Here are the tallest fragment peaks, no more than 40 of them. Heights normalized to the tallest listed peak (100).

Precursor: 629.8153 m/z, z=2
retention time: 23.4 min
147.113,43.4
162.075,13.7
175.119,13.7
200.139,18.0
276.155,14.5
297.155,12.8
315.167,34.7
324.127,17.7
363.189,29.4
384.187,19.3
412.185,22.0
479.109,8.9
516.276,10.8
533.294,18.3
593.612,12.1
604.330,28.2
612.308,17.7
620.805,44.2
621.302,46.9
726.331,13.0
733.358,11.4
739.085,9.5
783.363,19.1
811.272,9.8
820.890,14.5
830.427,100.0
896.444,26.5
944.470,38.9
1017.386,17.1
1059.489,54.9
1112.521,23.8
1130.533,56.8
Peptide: KADNPEAGLSEK (0.99)
Share of listed intensity explained: 77% | Bond coverage: 10 of 11 | Protein match: DNA excision repair protein ERCC-6-like (Ercc6l, G3I0H1) | Protein's organism: Cricetulus griseus | Order not fixed by the main ion series: P5-E6
Fragment matches: y(1) 147.11, y(2) 276.16, y(3) 363.19, y(5) 533.29, y(6) 604.33, y(8) 830.43, y(9) 944.47, y(10) 1059.49, y(11) 1130.53, b(2) 200.14, b(3) 315.17, b(8) 783.36, b(9) 896.44, b(11) 1112.52, b(3)-H2O 297.16, b(4)-NH3 412.19, prec-H2O^2+ 620.81, prec-NH3^2+ 621.30

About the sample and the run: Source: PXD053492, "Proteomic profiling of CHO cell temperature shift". Taxonomy: Cricetulus griseus. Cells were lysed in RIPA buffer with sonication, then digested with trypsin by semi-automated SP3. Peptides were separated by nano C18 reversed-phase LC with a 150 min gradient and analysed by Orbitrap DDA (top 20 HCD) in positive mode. Recorded for this sample: strain: CHO-K1 (monoclonal antibody producing); material: cells; medium: SFM-II; treatment: 37 °C (no shift). The peptides come from proteins digested with trypsin. Acquisition: HCD on Orbitrap Eclipse.